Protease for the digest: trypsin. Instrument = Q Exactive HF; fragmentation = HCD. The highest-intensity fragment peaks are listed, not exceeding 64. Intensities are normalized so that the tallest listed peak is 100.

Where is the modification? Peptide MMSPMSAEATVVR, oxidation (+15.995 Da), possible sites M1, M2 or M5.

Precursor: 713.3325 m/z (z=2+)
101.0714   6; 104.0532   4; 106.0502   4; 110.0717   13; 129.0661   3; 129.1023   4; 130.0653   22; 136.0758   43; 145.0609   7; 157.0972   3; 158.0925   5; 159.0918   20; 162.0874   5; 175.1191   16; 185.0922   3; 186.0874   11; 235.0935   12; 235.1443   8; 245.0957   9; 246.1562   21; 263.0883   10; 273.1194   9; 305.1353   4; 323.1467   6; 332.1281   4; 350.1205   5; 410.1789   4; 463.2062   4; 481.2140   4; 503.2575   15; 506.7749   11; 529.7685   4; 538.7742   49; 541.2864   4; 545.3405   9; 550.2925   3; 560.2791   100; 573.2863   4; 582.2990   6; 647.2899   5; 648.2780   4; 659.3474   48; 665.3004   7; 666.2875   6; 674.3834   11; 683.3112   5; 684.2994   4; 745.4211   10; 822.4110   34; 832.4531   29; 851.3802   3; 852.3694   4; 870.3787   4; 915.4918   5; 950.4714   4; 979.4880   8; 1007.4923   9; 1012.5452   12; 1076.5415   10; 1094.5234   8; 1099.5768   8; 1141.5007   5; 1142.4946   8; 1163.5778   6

b2 at 263.0883, y10++ at 538.7742 and y10 at 1076.5415 can be explained by M5 but not by M2. When tested against b2 at 263.0883, y10++ at 538.7742 and y10 at 1076.5415, the placement at M5 holds and the placement at M1 does not. It is on M5, making the peptide MMSPM[Oxidation]SAEATVVR.

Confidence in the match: 99%
Identified fragments: y10++ (538.7742), y8 (832.4531), y1 (175.1191), a2 (235.0935), y10-CH4SO (1012.5452), y6 (674.3834), y10-CH4SO++ (506.7749), y10 (1076.5415), y7 (745.4211), b2 (263.0883), y5 (545.3405), y9 (979.4880), y11-CH4SO (1099.5768), y11 (1163.5778), b3 (350.1205), y9-CH4SO (915.4918), y1-NH3 (158.0925), y11-H2O++ (573.2863), y10-H2O++ (529.7685), internal SPM[Oxidation] (332.1281), imm(M) (104.0532)